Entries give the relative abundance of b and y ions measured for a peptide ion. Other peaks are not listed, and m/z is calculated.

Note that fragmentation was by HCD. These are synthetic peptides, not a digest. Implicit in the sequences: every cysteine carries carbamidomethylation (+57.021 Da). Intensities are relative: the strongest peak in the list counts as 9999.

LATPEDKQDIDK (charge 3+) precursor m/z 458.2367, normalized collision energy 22
[
peak_mz 147.113 ab 268 annotation y1
peak_mz 185.128 ab 2184 annotation b2
peak_mz 262.140 ab 149 annotation y2
peak_mz 286.176 ab 578 annotation b3
peak_mz 309.658 ab 48 annotation y5++
peak_mz 373.706 ab 107 annotation y6++
peak_mz 375.224 ab 209 annotation y3
peak_mz 431.219 ab 430 annotation y7++
peak_mz 490.251 ab 104 annotation y4
peak_mz 495.741 ab 173 annotation y8++
peak_mz 499.743 ab 28 annotation b9++
peak_mz 512.271 ab 43 annotation b5
peak_mz 544.267 ab 5746 annotation y9++
peak_mz 594.791 ab 9999 annotation y10++
peak_mz 613.799 ab 105 annotation b11++
peak_mz 618.309 ab 122 annotation y5
peak_mz 627.298 ab 22 annotation b6
peak_mz 630.309 ab 4350 annotation y11++
peak_mz 746.404 ab 94 annotation y6
peak_mz 755.393 ab 18 annotation b7
peak_mz 861.431 ab 120 annotation y7
peak_mz 990.474 ab 62 annotation y8
peak_mz 998.479 ab 23 annotation b9
peak_mz 1087.527 ab 139 annotation y9
]

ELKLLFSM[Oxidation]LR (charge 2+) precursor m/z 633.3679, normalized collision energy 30
[
peak_mz 175.119 ab 2417 annotation y1
peak_mz 243.134 ab 495 annotation b2
peak_mz 288.203 ab 422 annotation y2
peak_mz 371.229 ab 1103 annotation b3
peak_mz 484.313 ab 3220 annotation b4
peak_mz 512.305 ab 5703 annotation y8++
peak_mz 522.270 ab 2888 annotation y4
peak_mz 568.847 ab 1433 annotation y9++
peak_mz 597.397 ab 1506 annotation b5
peak_mz 669.339 ab 7699 annotation y5
peak_mz 744.465 ab 364 annotation b6
peak_mz 782.423 ab 9999 annotation y6
peak_mz 831.497 ab 3691 annotation b7
peak_mz 895.507 ab 6908 annotation y7
peak_mz 1023.602 ab 1271 annotation y8
]

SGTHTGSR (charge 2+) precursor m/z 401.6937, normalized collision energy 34
[
peak_mz 145.061 ab 1210 annotation b2
peak_mz 175.119 ab 2431 annotation y1
peak_mz 279.143 ab 5566 annotation y5++
peak_mz 319.172 ab 3247 annotation y3
peak_mz 329.667 ab 1583 annotation y6++
peak_mz 358.178 ab 1791 annotation y7++
peak_mz 383.167 ab 666 annotation b4
peak_mz 420.220 ab 9999 annotation y4
peak_mz 557.279 ab 2949 annotation y5
peak_mz 658.327 ab 1383 annotation y6
]

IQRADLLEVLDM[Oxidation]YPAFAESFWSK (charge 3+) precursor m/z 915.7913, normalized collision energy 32
[
peak_mz 147.113 ab 568 annotation y1
peak_mz 234.145 ab 1826 annotation y2
peak_mz 242.150 ab 244 annotation b2
peak_mz 349.203 ab 148 annotation b6++
peak_mz 398.251 ab 395 annotation b3
peak_mz 405.745 ab 309 annotation b7++
peak_mz 420.224 ab 1777 annotation y3
peak_mz 469.288 ab 205 annotation b4
peak_mz 470.267 ab 2154 annotation b8++
peak_mz 519.801 ab 1919 annotation b9++
peak_mz 567.293 ab 1355 annotation y4
peak_mz 576.343 ab 323 annotation b10++
peak_mz 584.315 ab 1498 annotation b5
peak_mz 585.285 ab 2452 annotation y10++
peak_mz 633.856 ab 1460 annotation b11++
peak_mz 654.325 ab 1985 annotation y5
peak_mz 666.817 ab 569 annotation y11++
peak_mz 697.399 ab 1772 annotation b6
peak_mz 707.374 ab 464 annotation b12++
peak_mz 783.367 ab 1483 annotation y6
peak_mz 810.483 ab 2820 annotation b7
peak_mz 854.390 ab 2561 annotation y14++
peak_mz 854.404 ab 2561 annotation y7
peak_mz 939.526 ab 8378 annotation b8
peak_mz 1001.473 ab 2683 annotation y8
peak_mz 1038.594 ab 5082 annotation b9
peak_mz 1072.510 ab 1925 annotation y9
peak_mz 1151.678 ab 1765 annotation b10
peak_mz 1169.563 ab 9999 annotation y10
peak_mz 1266.705 ab 2289 annotation b11
peak_mz 1332.626 ab 1229 annotation y11
peak_mz 1413.741 ab 1057 annotation b12
peak_mz 1479.661 ab 247 annotation y12
peak_mz 1576.804 ab 844 annotation b13
peak_mz 1594.688 ab 484 annotation y13
]

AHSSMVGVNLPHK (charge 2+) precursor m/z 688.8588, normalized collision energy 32
[
peak_mz 147.113 ab 422 annotation y1
peak_mz 209.103 ab 9999 annotation b2
peak_mz 284.172 ab 842 annotation y2
peak_mz 296.135 ab 2345 annotation b3
peak_mz 381.224 ab 5917 annotation y3
peak_mz 383.167 ab 531 annotation b4
peak_mz 385.187 ab 130 annotation b8++
peak_mz 494.309 ab 372 annotation y4
peak_mz 514.208 ab 853 annotation b5
peak_mz 608.352 ab 890 annotation y5
peak_mz 613.276 ab 1112 annotation b6
peak_mz 615.806 ab 438 annotation b12++
peak_mz 653.340 ab 1592 annotation y12++
peak_mz 670.298 ab 590 annotation b7
peak_mz 707.420 ab 333 annotation y6
peak_mz 764.441 ab 2756 annotation y7
peak_mz 769.366 ab 458 annotation b8
peak_mz 863.510 ab 1598 annotation y8
peak_mz 883.409 ab 721 annotation b9
peak_mz 994.550 ab 823 annotation y9
peak_mz 996.493 ab 876 annotation b10
peak_mz 1081.582 ab 2308 annotation y10
peak_mz 1168.614 ab 6025 annotation y11
peak_mz 1230.605 ab 155 annotation b12
]